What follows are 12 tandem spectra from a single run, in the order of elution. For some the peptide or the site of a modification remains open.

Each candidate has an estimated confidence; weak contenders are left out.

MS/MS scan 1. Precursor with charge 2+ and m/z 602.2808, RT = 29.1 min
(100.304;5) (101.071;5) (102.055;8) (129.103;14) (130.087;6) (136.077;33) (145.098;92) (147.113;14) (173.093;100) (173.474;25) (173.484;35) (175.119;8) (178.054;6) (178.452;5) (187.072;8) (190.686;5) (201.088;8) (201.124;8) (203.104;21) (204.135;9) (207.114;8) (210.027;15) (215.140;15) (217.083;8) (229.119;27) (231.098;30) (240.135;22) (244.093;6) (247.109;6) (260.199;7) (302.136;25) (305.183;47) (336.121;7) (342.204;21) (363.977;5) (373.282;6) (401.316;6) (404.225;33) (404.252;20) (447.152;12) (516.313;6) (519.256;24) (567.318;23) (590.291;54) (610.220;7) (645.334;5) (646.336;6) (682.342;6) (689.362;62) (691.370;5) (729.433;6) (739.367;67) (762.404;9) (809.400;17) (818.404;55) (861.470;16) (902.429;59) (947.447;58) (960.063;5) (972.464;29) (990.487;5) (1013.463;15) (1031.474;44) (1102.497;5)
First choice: unassigned

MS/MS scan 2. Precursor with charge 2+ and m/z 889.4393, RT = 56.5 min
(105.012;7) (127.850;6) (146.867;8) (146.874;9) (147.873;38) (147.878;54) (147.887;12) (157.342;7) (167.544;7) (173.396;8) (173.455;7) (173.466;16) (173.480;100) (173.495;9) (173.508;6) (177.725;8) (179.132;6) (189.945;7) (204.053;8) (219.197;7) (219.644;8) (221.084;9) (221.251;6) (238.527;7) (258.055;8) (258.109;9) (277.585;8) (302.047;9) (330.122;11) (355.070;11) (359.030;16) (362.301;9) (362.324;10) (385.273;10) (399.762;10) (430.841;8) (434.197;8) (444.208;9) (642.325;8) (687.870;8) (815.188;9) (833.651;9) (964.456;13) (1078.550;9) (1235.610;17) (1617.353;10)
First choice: SVEQVSAISAETAQAMR [tentative, 60%]
Fragment matches:
(105.012;7)(?) (127.850;6)(?) (146.867;8)(?) (146.874;9)(?) (147.873;38)(?) (147.878;54)(?) (147.887;12)(?) (157.342;7)(?) (167.544;7)(?) (173.396;8)(?) (173.455;7)(?) (173.466;16)(?) (173.480;100)(?) (173.495;9)(?) (173.508;6)(?) (177.725;8)(?) (179.132;6)(?) (189.945;7)(?) (204.053;8)(?) (219.197;7)(?) (219.644;8)(?) (221.084;9)(?) (221.251;6)(?) (238.527;7)(?) (258.055;8)(?) (258.109;9)(?) (277.585;8)(?) (302.047;9)(?) (330.122;11)(?) (355.070;11)(?) (359.030;16)(?) (362.301;9)(?) (362.324;10)(?) (385.273;10)(?) (399.762;10)(?) (430.841;8)(?) (434.197;8)(?) (444.208;9)(b4) (642.325;8)(?) (687.870;8)(?) (815.188;9)(?) (833.651;9)(?) (964.456;13)(y9) (1078.550;9)(?) (1235.610;17)(y12) (1617.353;10)(?)

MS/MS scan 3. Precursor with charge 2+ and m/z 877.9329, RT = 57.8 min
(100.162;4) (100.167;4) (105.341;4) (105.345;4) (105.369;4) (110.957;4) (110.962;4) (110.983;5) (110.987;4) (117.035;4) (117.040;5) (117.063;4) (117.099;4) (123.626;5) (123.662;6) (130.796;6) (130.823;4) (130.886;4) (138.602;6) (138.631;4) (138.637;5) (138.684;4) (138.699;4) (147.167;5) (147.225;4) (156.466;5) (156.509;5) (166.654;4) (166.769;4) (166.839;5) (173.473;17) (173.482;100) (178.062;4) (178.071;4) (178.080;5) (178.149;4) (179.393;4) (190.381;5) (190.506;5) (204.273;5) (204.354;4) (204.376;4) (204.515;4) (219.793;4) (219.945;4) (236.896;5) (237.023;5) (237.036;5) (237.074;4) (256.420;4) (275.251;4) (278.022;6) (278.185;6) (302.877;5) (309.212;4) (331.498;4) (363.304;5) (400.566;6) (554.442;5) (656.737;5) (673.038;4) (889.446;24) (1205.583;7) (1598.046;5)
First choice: TSTFLSASAPPGGFTDAK [tentative, 55%]
Fragment matches:
(100.162;4)(?) (100.167;4)(?) (105.341;4)(?) (105.345;4)(?) (105.369;4)(?) (110.957;4)(?) (110.962;4)(?) (110.983;5)(?) (110.987;4)(?) (117.035;4)(?) (117.040;5)(?) (117.063;4)(?) (117.099;4)(?) (123.626;5)(?) (123.662;6)(?) (130.796;6)(?) (130.823;4)(?) (130.886;4)(?) (138.602;6)(?) (138.631;4)(?) (138.637;5)(?) (138.684;4)(?) (138.699;4)(?) (147.167;5)(?) (147.225;4)(?) (156.466;5)(?) (156.509;5)(?) (166.654;4)(?) (166.769;4)(?) (166.839;5)(?) (173.473;17)(?) (173.482;100)(?) (178.062;4)(?) (178.071;4)(?) (178.080;5)(?) (178.149;4)(?) (179.393;4)(?) (190.381;5)(?) (190.506;5)(?) (204.273;5)(?) (204.354;4)(?) (204.376;4)(?) (204.515;4)(?) (219.793;4)(?) (219.945;4)(?) (236.896;5)(?) (237.023;5)(?) (237.036;5)(?) (237.074;4)(?) (256.420;4)(?) (275.251;4)(?) (278.022;6)(?) (278.185;6)(?) (302.877;5)(?) (309.212;4)(?) (331.498;4)(?) (363.304;5)(?) (400.566;6)(?) (554.442;5)(?) (656.737;5)(?) (673.038;4)(?) (889.446;24)(y9) (1205.583;7)(y13) (1598.046;5)(?)

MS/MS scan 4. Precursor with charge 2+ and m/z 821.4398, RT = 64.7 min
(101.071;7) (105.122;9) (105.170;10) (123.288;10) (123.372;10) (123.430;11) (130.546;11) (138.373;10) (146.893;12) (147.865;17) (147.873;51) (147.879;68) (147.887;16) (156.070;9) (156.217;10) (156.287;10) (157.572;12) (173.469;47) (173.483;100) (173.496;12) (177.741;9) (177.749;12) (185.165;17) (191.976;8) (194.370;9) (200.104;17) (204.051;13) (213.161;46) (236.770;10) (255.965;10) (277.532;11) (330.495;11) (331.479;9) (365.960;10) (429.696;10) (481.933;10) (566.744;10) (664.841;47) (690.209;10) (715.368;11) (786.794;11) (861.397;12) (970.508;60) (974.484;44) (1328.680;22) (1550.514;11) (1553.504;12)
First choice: VLTPGTVIDDANLDAK [fair, 80%]
Fragment matches:
(101.071;7)(?) (105.122;9)(?) (105.170;10)(?) (123.288;10)(?) (123.372;10)(?) (123.430;11)(?) (130.546;11)(?) (138.373;10)(?) (146.893;12)(?) (147.865;17)(?) (147.873;51)(?) (147.879;68)(?) (147.887;16)(?) (156.070;9)(?) (156.217;10)(?) (156.287;10)(?) (157.572;12)(?) (173.469;47)(?) (173.483;100)(?) (173.496;12)(?) (177.741;9)(?) (177.749;12)(?) (185.165;17)(a2) (191.976;8)(?) (194.370;9)(?) (200.104;17)(?) (204.051;13)(?) (213.161;46)(b2) (236.770;10)(?) (255.965;10)(?) (277.532;11)(?) (330.495;11)(?) (331.479;9)(?) (365.960;10)(?) (429.696;10)(?) (481.933;10)(?) (566.744;10)(?) (664.841;47)(y13^2+) (690.209;10)(?) (715.368;11)(y14^2+) (786.794;11)(?) (861.397;12)(y8) (970.508;60)(?) (974.484;44)(y9) (1328.680;22)(y13) (1550.514;11)(?) (1553.504;12)(?)

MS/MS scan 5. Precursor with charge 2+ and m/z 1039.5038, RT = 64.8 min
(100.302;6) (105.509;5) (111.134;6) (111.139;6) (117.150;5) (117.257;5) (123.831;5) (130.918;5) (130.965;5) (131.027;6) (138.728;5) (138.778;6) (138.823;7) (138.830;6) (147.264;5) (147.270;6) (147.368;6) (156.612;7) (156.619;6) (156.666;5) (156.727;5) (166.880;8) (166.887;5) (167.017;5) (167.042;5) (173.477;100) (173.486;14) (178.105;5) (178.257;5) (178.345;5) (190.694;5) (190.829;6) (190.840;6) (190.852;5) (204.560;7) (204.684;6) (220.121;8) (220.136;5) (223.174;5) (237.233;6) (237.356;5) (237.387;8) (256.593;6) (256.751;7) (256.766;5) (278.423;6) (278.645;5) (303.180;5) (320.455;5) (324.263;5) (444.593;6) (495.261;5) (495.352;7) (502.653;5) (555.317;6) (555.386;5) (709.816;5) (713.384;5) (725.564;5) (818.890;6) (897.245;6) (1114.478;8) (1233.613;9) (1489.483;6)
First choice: unidentified

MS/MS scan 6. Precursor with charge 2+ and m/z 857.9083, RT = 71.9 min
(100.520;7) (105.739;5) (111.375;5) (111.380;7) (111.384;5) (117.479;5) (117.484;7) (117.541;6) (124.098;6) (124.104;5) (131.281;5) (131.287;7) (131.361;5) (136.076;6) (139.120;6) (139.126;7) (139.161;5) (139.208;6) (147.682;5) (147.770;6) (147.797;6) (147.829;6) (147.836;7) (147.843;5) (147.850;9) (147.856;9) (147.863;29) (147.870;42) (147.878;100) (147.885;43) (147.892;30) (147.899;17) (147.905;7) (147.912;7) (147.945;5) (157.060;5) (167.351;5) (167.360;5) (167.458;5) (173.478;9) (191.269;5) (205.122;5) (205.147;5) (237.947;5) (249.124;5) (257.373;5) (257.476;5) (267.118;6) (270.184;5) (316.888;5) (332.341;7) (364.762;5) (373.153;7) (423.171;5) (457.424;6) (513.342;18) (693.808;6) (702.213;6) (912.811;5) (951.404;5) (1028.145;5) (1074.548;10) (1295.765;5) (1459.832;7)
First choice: YMQAFGAINESNELK [tentative, 50%]
Fragment matches:
(100.520;7)(?) (105.739;5)(?) (111.375;5)(?) (111.380;7)(?) (111.384;5)(?) (117.479;5)(?) (117.484;7)(?) (117.541;6)(?) (124.098;6)(?) (124.104;5)(?) (131.281;5)(?) (131.287;7)(?) (131.361;5)(?) (136.076;6)(Y immonium) (139.120;6)(?) (139.126;7)(?) (139.161;5)(?) (139.208;6)(?) (147.682;5)(?) (147.770;6)(?) (147.797;6)(?) (147.829;6)(?) (147.836;7)(?) (147.843;5)(?) (147.850;9)(?) (147.856;9)(?) (147.863;29)(?) (147.870;42)(?) (147.878;100)(?) (147.885;43)(?) (147.892;30)(?) (147.899;17)(?) (147.905;7)(?) (147.912;7)(?) (147.945;5)(?) (157.060;5)(?) (167.351;5)(?) (167.360;5)(?) (167.458;5)(?) (173.478;9)(?) (191.269;5)(?) (205.122;5)(?) (205.147;5)(?) (237.947;5)(?) (249.124;5)(?) (257.373;5)(?) (257.476;5)(?) (267.118;6)(a2) (270.184;5)(?) (316.888;5)(?) (332.341;7)(?) (364.762;5)(?) (373.153;7)(?) (423.171;5)(b3) (457.424;6)(?) (513.342;18)(?) (693.808;6)(?) (702.213;6)(?) (912.811;5)(?) (951.404;5)(?) (1028.145;5)(?) (1074.548;10)(y10) (1295.765;5)(?) (1459.832;7)(?)

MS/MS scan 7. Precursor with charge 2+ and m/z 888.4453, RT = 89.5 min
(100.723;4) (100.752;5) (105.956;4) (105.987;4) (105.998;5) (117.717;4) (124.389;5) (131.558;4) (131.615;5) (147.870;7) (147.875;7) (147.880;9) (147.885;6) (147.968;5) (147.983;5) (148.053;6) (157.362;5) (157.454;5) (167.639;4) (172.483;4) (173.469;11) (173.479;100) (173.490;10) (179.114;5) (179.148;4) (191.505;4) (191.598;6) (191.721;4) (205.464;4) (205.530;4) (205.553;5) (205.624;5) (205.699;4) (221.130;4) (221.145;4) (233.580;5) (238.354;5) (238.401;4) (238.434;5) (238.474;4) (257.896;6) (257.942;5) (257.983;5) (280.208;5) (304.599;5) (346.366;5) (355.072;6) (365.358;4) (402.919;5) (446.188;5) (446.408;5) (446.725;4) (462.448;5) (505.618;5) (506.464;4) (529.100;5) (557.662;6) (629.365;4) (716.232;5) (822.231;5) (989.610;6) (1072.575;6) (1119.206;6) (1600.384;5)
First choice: none found

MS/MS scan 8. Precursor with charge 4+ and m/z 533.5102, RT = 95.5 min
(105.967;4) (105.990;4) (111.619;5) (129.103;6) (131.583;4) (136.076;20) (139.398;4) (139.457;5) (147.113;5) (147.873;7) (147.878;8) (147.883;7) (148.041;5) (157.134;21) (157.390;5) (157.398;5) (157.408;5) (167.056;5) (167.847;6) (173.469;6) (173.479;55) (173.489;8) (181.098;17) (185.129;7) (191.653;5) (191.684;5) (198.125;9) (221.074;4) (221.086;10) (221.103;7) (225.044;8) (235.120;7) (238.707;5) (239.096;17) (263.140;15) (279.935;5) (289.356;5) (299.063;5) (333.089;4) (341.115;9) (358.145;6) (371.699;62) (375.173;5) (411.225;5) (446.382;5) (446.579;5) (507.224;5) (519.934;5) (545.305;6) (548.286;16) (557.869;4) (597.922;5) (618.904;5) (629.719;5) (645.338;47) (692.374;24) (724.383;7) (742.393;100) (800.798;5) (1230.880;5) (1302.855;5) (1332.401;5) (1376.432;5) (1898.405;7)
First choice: none found

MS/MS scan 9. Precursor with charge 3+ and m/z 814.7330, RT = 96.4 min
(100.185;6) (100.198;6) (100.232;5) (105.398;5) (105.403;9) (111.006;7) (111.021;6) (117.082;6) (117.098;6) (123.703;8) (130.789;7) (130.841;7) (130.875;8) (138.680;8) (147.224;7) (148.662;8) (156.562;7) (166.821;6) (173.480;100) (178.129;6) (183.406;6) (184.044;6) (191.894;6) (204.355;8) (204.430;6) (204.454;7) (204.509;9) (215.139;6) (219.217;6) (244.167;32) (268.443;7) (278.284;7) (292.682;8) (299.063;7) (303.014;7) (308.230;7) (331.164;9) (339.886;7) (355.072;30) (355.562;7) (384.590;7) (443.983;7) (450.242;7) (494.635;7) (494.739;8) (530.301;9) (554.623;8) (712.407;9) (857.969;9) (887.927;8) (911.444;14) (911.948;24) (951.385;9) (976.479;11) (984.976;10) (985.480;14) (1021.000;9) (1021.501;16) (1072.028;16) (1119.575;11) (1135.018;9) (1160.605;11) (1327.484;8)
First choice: no peptide assigned

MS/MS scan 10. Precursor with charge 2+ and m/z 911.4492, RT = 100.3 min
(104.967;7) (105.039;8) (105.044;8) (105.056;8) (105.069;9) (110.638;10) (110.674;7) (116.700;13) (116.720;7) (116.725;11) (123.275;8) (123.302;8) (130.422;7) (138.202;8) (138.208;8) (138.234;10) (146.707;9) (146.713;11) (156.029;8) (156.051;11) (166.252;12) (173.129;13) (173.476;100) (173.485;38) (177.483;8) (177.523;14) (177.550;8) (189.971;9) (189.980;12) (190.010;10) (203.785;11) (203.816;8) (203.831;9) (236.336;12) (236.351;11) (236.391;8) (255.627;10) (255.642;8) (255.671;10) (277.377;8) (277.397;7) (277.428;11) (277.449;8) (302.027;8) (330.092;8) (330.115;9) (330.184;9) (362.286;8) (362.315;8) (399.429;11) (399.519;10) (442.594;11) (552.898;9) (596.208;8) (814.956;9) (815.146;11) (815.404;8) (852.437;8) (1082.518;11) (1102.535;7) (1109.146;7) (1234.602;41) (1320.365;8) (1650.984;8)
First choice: no peptide assigned

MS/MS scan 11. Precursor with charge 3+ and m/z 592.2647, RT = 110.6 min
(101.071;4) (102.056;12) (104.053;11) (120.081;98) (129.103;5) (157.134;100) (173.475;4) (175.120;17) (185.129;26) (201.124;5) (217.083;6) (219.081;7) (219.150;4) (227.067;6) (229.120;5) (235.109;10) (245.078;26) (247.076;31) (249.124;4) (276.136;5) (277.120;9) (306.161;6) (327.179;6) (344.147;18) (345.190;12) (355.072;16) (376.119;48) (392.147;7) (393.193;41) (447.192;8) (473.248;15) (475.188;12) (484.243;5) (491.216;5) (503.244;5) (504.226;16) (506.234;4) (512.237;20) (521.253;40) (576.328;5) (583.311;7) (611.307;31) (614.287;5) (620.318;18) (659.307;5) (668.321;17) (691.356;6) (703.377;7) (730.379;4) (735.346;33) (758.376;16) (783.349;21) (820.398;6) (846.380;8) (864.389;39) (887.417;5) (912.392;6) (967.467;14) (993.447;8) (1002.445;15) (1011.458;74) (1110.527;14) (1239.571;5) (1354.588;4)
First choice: not identified

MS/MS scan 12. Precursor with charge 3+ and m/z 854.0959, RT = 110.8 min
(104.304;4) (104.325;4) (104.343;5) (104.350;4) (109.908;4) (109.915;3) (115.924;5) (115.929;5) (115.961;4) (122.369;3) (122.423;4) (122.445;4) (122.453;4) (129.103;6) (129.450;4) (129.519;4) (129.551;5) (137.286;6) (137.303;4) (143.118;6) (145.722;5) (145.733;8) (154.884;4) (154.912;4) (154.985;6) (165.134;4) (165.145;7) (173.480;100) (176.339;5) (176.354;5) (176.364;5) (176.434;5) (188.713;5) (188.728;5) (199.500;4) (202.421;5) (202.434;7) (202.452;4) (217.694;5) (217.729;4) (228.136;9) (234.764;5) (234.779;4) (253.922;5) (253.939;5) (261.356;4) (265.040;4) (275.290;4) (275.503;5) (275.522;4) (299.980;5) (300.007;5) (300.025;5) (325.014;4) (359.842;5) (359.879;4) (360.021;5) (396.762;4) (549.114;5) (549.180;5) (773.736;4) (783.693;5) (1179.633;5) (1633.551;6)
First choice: unknown

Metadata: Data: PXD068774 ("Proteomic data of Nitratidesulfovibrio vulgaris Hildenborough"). The sample material stems from Nitratidesulfovibrio vulgaris str. Hildenborough. Conditions of this sample: strain: Hildenborough DSM 644; material: whole cell pellet; treatment: no sulfamethoxazole; dose: 0 µM; medium: hydrogen, acetate, sulfate; time: day 31, late stationary phase; extract: tryptic digest of crude extract. The enzyme used for digestion was trypsin. The instrument in this experiment was Orbitrap Fusion; ions were fragmented by HCD.